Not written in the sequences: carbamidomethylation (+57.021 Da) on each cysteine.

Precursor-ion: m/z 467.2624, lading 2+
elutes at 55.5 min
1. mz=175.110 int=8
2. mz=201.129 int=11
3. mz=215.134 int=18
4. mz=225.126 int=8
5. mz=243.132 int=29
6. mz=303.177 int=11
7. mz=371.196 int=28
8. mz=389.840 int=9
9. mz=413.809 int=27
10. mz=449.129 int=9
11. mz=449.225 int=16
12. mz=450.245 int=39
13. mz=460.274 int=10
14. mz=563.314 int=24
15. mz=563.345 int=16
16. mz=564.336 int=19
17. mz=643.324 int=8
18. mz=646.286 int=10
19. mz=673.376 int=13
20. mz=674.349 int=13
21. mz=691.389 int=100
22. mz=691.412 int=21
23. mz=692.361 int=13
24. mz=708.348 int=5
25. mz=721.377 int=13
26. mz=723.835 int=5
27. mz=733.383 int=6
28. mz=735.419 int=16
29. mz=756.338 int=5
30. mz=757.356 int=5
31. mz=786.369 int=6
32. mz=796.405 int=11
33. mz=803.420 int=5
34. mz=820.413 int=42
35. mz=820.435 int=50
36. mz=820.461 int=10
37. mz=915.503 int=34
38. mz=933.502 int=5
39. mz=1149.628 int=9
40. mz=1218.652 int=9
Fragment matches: {"303.177": "y2", "450.245": "y3", "691.389": "y5", "820.435": "y6", "243.132": "b2", "371.196": "b3", "674.349": "y5-NH3", "803.420": "y6-NH3", "225.126": "b2-H2O"}
Peptide candidates:
* IEQLFQR	0.98
Mods: none
Elemental formula: C42H68N12O12
Calculated mass: 932.5080 Da
Share of listed intensity explained: 41%
Cleavages seen: 5 of 6
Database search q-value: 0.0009
Source protein: Defective in cullin neddylation protein (D915_006727, A0A4E0R8W9)
Organism: Fasciola hepatica
Observed mass: 932.510 Da

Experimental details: Taxon: Fasciola hepatica. The study characterises the protein cargo of extracellular vesicles released in vitro by adult Fasciola hepatica and isolated by a gravity flow dialysis method, comparing it with vesicles from differential centrifugation, and tests their immunomodulatory effects on murine dendritic cells. The deposited data are a shotgun proteomics identification of the gravity-flow vesicles. Experimental condition: material: extracellular vesicles from excretory-secretory products; time: adult stage, 5 h culture; extract: gravity flow dialysis isolation. enzyme=trypsin.